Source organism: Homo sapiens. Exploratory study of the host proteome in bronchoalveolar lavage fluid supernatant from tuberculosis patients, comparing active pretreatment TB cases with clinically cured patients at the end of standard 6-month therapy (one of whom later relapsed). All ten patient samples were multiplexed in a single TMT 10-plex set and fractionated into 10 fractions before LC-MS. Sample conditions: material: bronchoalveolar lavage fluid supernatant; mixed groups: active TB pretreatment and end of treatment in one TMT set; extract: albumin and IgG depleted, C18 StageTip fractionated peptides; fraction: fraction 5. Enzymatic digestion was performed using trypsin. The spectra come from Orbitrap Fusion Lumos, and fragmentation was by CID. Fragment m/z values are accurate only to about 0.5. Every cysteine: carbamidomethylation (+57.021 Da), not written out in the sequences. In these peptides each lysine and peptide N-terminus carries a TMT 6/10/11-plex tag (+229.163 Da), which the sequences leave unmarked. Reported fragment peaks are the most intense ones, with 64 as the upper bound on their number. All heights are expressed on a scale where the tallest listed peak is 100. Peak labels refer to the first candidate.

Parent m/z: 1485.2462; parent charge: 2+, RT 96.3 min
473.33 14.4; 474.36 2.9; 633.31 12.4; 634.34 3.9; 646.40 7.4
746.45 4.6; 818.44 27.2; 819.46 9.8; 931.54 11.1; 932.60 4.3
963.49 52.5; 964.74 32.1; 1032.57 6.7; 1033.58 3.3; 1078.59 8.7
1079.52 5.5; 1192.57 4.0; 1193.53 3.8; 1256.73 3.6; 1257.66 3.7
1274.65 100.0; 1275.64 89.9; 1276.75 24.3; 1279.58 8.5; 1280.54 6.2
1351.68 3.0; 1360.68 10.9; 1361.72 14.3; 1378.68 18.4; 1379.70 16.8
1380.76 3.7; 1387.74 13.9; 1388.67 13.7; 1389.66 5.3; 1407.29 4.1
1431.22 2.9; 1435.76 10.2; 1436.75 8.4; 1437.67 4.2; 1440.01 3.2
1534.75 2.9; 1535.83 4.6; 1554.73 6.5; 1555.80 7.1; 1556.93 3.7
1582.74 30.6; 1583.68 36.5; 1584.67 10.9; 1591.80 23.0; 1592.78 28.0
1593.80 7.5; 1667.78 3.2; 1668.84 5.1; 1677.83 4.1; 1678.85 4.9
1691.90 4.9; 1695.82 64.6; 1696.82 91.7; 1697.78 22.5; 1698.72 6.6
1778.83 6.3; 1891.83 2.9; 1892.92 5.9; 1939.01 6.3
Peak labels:
y2 473.33
y3 633.31
y4 746.45
y6 963.49
y7 1078.59
y9 1274.65
y10 1387.74
y11 1534.75
y12 1591.80
b4 646.40
b6 818.44
b7 931.54
b8 1032.57
b9 1192.57
b10 1279.58
b11 1378.68
b12 1435.76
b13 1582.74
b14 1695.82
b16 1891.83
y9-H2O 1256.73
y9-NH3 1257.66
b11-H2O 1360.68
b14-H2O 1677.83
b14-NH3 1678.85
a13 1554.73
a14 1667.78
y2 iso1 474.36
y3 iso1 634.34
b6 iso1 819.46
b7 iso1 932.60
b8 iso1 1033.58
y7 iso1 1079.52
y9 iso1 1275.64
b10 iso1 1280.54
b11 iso1 1379.70
y10 iso1 1388.67
b12 iso1 1436.75
b13 iso1 1583.68
y12 iso1 1592.78
Putative IDs:
- SLSEGDITCSVGFIPVDGCICPK, very high
Modified residues: only the fixed ones
Molecular formula: C122[13C]8H211N29[15N]2O41S3
Monoisotopic mass: 2968.4750 Da
Precursor mass error: +1.0 ppm
Matched intensity: 71%
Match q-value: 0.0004
From protein: Mucin-5AC (MUC5AC, P98088)
Position in protein: 723-745
Stretches of unproven order: S1-E4, G5-D6, P15-V16, G18-C19, P22-K23